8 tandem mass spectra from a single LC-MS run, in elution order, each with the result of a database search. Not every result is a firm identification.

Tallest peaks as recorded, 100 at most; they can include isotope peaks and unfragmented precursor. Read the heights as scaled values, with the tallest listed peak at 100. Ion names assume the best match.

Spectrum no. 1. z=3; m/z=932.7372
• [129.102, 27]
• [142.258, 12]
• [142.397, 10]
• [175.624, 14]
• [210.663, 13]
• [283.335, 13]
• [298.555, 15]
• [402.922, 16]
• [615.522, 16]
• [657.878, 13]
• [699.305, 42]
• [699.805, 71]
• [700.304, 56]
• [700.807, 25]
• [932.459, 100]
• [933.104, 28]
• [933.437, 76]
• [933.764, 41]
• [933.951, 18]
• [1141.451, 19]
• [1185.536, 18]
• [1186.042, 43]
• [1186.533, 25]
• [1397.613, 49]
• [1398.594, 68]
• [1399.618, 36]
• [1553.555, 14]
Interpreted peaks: none made
Match: no reliable match

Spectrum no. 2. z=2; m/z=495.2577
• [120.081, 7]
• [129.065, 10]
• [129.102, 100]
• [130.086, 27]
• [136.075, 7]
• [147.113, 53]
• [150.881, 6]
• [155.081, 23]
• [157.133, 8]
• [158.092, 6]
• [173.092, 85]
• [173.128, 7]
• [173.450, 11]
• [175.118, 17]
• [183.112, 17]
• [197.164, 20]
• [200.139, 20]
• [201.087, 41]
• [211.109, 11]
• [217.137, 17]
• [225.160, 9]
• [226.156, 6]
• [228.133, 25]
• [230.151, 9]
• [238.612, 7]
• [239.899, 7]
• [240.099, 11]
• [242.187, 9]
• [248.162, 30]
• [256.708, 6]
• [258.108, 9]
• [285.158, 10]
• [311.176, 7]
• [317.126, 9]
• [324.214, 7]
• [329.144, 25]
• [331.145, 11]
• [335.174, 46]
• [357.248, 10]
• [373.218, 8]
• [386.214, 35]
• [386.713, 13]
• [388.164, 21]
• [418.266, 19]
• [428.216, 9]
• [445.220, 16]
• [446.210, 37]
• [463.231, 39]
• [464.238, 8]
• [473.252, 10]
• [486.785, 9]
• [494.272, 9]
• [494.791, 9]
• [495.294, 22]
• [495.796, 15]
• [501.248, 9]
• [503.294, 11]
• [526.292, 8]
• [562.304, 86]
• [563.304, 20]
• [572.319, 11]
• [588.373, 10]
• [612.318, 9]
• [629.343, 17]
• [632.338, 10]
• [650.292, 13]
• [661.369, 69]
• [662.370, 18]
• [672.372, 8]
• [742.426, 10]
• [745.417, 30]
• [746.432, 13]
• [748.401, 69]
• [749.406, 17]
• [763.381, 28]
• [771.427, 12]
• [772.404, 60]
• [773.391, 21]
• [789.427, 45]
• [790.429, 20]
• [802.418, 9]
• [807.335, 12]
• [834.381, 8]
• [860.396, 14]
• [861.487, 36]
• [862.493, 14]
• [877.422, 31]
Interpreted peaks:
147.113  y1 +K
335.174  y3 +GM
463.231  y4 +Q
562.304  y5 +V
661.369  y6 +V
789.427  y7 +Q
201.087  b2 +AE
329.144  b3 +Q
428.216  b4 +V
129.102  y1-H2O
130.086  y1-NH3
445.220  y4-H2O
446.210  y4-NH3
772.404  y7-NH3
173.092  a2
285.158  internal VQG
317.126  internal QGM
464.238  y4 M+1
563.304  y5 M+1
662.370  y6 M+1
790.429  y7 M+1
Match: AEQVVQGMK, probability 99%

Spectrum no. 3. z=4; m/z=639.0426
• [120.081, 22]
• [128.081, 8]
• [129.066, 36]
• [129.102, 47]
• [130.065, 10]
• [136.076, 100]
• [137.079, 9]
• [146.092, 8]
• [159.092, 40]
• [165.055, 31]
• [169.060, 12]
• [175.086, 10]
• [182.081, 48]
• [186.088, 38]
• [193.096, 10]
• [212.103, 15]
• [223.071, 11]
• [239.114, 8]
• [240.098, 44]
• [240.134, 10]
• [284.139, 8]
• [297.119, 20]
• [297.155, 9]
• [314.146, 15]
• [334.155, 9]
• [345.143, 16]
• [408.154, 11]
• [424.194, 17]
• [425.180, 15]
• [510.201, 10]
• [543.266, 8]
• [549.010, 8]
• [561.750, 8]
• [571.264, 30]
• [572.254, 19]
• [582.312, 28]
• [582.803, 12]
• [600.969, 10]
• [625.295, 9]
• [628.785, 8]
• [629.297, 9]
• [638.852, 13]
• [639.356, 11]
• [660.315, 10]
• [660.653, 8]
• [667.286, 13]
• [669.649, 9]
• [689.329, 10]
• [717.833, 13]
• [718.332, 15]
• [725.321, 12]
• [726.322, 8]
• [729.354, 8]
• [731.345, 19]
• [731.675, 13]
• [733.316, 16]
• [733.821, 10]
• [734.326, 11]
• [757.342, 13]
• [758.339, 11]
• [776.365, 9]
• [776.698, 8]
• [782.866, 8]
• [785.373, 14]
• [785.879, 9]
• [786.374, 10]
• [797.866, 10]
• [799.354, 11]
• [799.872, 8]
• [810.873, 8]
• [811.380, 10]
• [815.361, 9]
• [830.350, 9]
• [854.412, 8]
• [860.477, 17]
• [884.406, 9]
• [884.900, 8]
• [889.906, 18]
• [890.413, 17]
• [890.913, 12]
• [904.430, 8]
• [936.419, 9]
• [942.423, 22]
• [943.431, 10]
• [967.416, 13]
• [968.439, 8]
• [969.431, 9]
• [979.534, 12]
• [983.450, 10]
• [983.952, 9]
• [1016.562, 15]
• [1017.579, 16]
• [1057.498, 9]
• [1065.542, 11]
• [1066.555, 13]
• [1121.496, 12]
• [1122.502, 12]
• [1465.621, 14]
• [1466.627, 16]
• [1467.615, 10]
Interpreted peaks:
182.081  y1 +Y
345.143  y2 +Y
667.286  y5 +HQG
830.350  y6 +Y
967.416  y7 +H
1465.621  y11
733.316  y11^2+
889.906  y14^2+ +GQK
314.146  b3 +QQG
239.114  b2-H2O
240.098  b2-NH3
297.119  b3-NH3
424.194  b4-H2O
425.180  b4-NH3
571.264  b5-H2O
572.254  b5-NH3
757.342  b6-H2O
815.361  b7-NH3
942.423  b8-H2O
785.373  b13-NH3^2+
186.088  internal QG
284.139  internal PW
334.155  internal FW
799.354  internal PWSQHY
120.081  immonium F
136.076  immonium Y
159.092  immonium W
137.079  immonium Y M+1
733.821  y11^2+ M+1
734.326  y11^2+ M+2
758.339  b6-H2O M+1
785.879  b13-NH3^2+ M+1
890.413  y14^2+ M+1
890.913  y14^2+ M+2
943.431  b8-H2O M+1
1466.627  y11 M+1
Match: QQGQFWGQKPWSQHYHQGYY, probability 90%

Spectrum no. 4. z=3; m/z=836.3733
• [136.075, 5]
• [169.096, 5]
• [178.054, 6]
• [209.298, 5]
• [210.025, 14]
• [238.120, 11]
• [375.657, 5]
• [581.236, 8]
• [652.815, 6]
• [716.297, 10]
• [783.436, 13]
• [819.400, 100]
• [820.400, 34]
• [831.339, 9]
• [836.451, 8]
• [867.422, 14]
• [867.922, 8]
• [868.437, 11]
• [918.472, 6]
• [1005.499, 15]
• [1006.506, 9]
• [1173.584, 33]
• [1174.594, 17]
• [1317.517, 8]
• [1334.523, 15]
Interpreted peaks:
819.400  y7
918.472  y8 +V
1005.499  y9 +S
1173.584  y11 +PA
716.297  b5
831.339  b6 +N(deam)
1334.523  b12
1317.517  b12-NH3
169.096  internal PA
136.075  immonium Y
820.400  y7 M+1
1006.506  y9 M+1
1174.594  y11 M+1
Match: ERDWEN(deam)GSNASSPASVPEYTGPR, probability 35%

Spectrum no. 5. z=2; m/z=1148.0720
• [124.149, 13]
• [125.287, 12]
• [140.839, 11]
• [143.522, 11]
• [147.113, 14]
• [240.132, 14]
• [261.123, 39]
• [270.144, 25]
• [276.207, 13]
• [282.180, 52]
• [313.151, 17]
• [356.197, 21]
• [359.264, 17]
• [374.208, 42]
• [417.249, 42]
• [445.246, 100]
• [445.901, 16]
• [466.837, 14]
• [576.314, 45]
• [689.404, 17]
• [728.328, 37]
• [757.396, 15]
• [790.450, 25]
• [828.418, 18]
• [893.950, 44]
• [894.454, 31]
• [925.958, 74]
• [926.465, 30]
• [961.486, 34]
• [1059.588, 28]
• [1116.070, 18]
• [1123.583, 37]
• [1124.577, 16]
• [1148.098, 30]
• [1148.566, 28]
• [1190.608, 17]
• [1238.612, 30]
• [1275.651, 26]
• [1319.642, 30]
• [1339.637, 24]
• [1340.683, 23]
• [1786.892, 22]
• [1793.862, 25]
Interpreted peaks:
147.113  y1 +K
359.264  y3 +LV
576.314  y5 +GC(cam)
689.404  y6 +L
790.450  y7 +T
925.958  y18^2+
961.486  y19^2+ +A
261.123  b2 +YP
374.208  b3 +L
445.246  b4 +A
356.197  b3-H2O
417.249  a4
282.180  internal PLA
926.465  y18^2+ M+1
Match: YPLAPVC(cam)GDTTGSSVTLGC(cam)LVK, probability 90%

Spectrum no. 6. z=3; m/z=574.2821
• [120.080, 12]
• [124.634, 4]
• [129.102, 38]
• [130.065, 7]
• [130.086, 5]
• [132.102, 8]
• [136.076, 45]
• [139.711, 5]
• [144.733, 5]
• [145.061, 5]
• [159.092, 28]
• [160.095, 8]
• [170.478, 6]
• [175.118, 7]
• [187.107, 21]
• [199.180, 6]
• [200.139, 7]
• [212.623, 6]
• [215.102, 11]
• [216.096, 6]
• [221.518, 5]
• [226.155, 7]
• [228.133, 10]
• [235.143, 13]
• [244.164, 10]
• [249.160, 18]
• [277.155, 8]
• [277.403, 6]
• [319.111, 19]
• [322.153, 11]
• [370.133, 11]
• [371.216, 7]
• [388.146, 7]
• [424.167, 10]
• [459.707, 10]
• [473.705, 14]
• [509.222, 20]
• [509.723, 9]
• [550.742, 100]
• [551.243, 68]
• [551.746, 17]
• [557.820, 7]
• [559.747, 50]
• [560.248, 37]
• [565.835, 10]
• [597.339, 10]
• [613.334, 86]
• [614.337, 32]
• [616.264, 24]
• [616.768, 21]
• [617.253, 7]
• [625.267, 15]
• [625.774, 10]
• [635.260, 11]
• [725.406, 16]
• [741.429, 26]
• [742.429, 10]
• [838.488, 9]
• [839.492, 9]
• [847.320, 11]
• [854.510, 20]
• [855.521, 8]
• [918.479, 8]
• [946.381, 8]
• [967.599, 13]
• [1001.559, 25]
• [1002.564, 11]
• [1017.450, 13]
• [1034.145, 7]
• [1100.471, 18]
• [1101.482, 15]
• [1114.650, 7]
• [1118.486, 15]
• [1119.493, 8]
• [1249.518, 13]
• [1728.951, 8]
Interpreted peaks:
132.102  y1 +L
635.260  b6
424.167  b8^2+ +PD
473.705  b9^2+ +V
1017.450  b10 +A
509.222  b10^2+
1118.486  b11 +T
559.747  b11^2+
1249.518  b12 +M
625.267  b12^2+
1100.471  b11-H2O
550.742  b11-H2O^2+
616.264  b12-H2O^2+
509.723  b10^2+ M+1
551.243  b11-H2O^2+ M+1
551.746  b11-H2O^2+ M+2
560.248  b11^2+ M+1
616.768  b12-H2O^2+ M+1
625.774  b12^2+ M+1
1101.482  b11-H2O M+1
1119.493  b11 M+1
Match: TSGHDHPDVATMLNIL, probability 90%

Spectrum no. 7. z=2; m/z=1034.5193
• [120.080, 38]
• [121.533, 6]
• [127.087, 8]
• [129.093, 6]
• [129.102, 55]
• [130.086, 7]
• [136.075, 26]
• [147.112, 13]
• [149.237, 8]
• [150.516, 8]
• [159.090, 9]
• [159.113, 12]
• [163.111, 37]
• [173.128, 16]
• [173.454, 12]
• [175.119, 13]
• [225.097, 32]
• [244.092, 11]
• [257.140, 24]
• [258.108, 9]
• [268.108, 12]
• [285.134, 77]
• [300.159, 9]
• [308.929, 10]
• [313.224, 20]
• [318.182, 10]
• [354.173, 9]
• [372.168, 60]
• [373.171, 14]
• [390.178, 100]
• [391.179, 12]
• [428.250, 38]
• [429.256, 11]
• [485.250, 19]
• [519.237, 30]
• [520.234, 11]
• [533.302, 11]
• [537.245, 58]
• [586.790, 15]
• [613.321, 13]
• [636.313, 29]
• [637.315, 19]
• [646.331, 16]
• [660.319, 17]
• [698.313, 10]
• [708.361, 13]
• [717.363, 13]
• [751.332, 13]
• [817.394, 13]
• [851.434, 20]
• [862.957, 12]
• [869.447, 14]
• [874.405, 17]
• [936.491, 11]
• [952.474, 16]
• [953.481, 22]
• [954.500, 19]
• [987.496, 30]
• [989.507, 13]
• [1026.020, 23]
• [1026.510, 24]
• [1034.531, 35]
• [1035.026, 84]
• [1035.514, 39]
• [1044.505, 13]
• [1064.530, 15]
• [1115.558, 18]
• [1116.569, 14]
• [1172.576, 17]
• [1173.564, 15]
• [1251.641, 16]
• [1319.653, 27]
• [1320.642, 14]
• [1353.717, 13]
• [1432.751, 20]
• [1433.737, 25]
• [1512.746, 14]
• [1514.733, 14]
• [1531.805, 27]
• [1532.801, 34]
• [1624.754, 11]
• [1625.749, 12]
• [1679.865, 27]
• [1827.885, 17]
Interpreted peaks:
390.178  y3 +HSF
537.245  y4 +F
636.313  y5 +V
953.481  y8 +GFL
1251.641  y11 +GLQ
1512.746  y13 +C(cam)T
313.224  b3 +KLA
428.250  b4 +D
817.394  b7 +QC(cam)T
874.405  b8 +G
987.496  b9 +L
1115.558  b10 +Q
1172.576  b11 +G
586.790  b11^2+
1319.653  b12 +F
660.319  b12^2+
1432.751  b13 +L
1531.805  b14 +V
372.168  y3-H2O
519.237  y4-H2O
1064.530  y9-NH3
485.250  b9-H2O^2+
708.361  b13-NH3^2+
1026.020  p-NH3^2+
225.097  internal HS
244.092  internal DQ
257.140  internal FH-CO
285.134  internal FH
318.182  internal GFL
120.080  immonium F
373.171  y3-H2O M+1
391.179  y3 M+1
429.256  b4 M+1
637.315  y5 M+1
1116.569  b10 M+1
1532.801  b14 M+1
Match: KLADQC(cam)TGLQGFLVFHSF, probability 99%

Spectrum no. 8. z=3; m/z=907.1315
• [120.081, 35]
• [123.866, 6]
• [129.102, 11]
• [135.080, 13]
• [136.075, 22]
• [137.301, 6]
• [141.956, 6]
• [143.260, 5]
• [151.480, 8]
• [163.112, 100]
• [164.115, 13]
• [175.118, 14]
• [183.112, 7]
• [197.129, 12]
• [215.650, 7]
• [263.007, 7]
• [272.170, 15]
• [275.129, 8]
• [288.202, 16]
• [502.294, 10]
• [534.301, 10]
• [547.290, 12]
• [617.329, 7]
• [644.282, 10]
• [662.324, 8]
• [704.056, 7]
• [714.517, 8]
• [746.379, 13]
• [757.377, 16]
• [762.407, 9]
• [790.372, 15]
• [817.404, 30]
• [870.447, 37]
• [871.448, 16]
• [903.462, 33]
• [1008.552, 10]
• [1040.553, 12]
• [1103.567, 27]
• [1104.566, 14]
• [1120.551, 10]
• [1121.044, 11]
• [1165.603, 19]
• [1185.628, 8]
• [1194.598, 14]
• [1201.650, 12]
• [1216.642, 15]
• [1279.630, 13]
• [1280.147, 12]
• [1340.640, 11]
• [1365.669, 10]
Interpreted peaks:
175.118  y1 +R
547.290  y5
790.372  y7 +QD
903.462  y8 +L
1103.567  y10 +SL
1216.642  y11 +L
644.282  b5
757.377  b6 +L
870.447  b7 +I
1040.553  b9 +GI
1340.640  b12 +QDG
662.324  b12-NH3^2+
120.081  immonium F
136.075  immonium Y
871.448  b7 M+1
1104.566  y10 M+1
Match: RN(-nh3)DFQLIGIQDGYLSLLQDSGEVR, probability 25%; or RNDFQ(-nh3)LIGIQDGYLSLLQDSGEVR, probability 10%

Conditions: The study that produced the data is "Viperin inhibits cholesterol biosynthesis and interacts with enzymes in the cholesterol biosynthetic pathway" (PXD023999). This one is from Homo sapiens. Experimental condition: strain: HEK293T; material: cells; genotype: 3x-FLAG empty vector; treatment: anti-FLAG pull-down; extract: anti-FLAG immunoprecipitation. Digested with trypsin. Mass spectrometer: Orbitrap Fusion. Fragmentation method: HCD.